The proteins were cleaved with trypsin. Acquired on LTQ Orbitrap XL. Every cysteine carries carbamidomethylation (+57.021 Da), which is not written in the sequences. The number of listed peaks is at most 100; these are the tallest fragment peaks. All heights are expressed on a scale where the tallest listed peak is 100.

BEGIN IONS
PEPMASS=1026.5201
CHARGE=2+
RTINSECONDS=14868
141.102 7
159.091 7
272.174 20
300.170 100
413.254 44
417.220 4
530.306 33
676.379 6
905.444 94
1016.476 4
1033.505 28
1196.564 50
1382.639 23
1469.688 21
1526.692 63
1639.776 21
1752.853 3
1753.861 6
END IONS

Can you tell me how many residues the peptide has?
Length: 17 residues.

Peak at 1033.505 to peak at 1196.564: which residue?
Between the peaks lies a gap of 163.059, matching tyrosine (Y), for which the residue mass is 163.063.

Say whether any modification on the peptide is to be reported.
No modifications to list.

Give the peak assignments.
159.091 = imm(W); 272.174 = a_2; 300.170 = b_2; 413.254 = b_3; 417.220 = y_4; 530.306 = y_5; 905.444 = y_8; 1016.476 = y_9-NH3; 1033.505 = y_9; 1196.564 = y_10; 1382.639 = y_11; 1469.688 = y_12; 1526.692 = y_13; 1639.776 = y_14; 1752.853 = y_15; 1753.861 = y_15+i

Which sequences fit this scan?
LWLLGSWYQPYDLGNAR
Conf.: 99%

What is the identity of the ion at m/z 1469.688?
For m/z 1469.688, the assignment is y_12: the last 12 residues (SWYQPYDLGNAR), charge 1+.

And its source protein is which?
Sorbitol dehydrogenase (PP_1660, Q88MB4), residues 103 to 119.